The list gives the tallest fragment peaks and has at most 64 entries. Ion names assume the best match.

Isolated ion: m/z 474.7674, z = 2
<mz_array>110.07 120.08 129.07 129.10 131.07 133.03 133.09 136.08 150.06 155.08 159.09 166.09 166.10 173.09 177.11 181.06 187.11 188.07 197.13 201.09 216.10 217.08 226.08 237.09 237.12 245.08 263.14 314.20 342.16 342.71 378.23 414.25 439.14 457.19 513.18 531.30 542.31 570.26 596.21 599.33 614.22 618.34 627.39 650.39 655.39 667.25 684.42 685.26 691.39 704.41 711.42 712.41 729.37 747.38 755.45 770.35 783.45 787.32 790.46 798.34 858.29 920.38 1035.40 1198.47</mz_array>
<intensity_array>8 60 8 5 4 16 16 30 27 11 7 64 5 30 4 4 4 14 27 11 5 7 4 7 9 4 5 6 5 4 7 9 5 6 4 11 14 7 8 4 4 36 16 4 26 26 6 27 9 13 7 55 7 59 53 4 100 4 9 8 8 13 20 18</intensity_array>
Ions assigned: 166.09 [y1], 237.12 [y2], 691.39 [y6], 790.46 [y7], 414.25 [b4], 542.31 [b5], 655.39 [b6], 712.41 [b7], 783.45 [b8], 263.14 [b5-NH3(2+)], 627.39 [a6], 684.42 [a7], 755.45 [a8], 120.08 [imm(F)]
Peptide call: GTVRQIGAF, probability 0.99
PTMs: none
Calculated monoisotopic mass: 947.5189 Da
Mass error: +1.5 ppm
Matched intensity: 43%
From protein: Liprin-beta-1 (PPFIBP1, Q86W92)
Species: Homo sapiens

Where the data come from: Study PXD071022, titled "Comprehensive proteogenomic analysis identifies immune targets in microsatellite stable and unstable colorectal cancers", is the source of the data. The biological source of the sample is Homo sapiens. Measurement was carried out with no protease digestion. MS/MS acquired on Orbitrap Ascend.